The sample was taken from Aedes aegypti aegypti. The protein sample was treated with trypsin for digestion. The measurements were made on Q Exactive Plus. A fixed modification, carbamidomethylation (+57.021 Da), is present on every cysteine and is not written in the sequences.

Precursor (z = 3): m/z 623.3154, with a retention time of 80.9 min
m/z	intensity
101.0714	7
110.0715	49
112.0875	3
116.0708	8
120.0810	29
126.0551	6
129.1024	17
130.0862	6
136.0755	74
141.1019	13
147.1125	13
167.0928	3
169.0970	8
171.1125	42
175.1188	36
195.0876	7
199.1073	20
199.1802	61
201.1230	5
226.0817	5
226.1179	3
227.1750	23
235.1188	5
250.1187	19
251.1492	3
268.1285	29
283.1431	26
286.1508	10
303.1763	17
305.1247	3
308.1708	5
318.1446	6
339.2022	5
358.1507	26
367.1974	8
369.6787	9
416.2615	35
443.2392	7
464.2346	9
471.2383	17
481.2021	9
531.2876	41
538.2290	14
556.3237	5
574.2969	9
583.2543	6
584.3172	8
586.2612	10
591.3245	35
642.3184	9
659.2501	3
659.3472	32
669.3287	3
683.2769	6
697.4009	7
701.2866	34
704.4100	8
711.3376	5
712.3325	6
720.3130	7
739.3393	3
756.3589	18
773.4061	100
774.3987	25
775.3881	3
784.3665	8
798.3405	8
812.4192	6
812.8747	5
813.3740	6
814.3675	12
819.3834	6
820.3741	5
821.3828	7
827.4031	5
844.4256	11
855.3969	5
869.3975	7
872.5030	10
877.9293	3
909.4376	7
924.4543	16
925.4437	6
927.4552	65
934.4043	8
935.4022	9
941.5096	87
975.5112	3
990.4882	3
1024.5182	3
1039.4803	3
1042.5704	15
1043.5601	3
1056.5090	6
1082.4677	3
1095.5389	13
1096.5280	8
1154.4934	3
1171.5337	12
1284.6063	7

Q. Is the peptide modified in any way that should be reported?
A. No, nothing to report.

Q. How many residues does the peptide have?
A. The peptide has 16 residues.

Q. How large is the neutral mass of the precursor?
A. Mass (neutral) 1866.924 Da, computed as (m/z − 1.00728) × 3.

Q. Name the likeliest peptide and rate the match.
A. ILYGHLDDPANQDIQR
Confidence: 0.99

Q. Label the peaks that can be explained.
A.
136.08 → imm Y
927.46 → b8+
199.18 → a2+
110.07 → imm H
531.29 → y4+
175.12 → y1+
416.26 → y3+
659.35 → y5+
358.15 → int. YGH
227.18 → b2+
756.36 → y6-NH3+
471.24 → y8++
303.18 → y2+
924.45 → y8-NH3+
141.10 → int. PA-CO
1095.54 → b10+
1171.53 → y10+
844.43 → y7+
586.26 → y10++
286.15 → y2-NH3+
481.20 → int. HLDD
642.32 → y5-NH3+
464.23 → b8++
169.10 → int. PA
584.32 → b5+
1284.61 → y11+
101.07 → imm Q
821.38 → y14++
909.44 → b8-H2O+
697.40 → b6+
195.09 → int. GH
812.42 → b7+
813.37 → y14-NH3++ isotope
1056.51 → y9+
812.87 → y14-NH3++
827.40 → y7-NH3+
556.32 → a5+
711.34 → y12++
308.17 → int. GHL
251.15 → int. HL
167.09 → int. GH-CO
1154.49 → y10-NH3+
1024.52 → b9+
1039.48 → y9-NH3+
669.33 → b12++
877.93 → y15++
112.09 → imm R-NH3
Another precursor seems to contribute: YFDVHCFEK, charge 2, m/z 622.77; its peaks: y1+ 147.11, y4+ 583.25, y5+ 720.31, y6+ 819.38, y7+ 934.40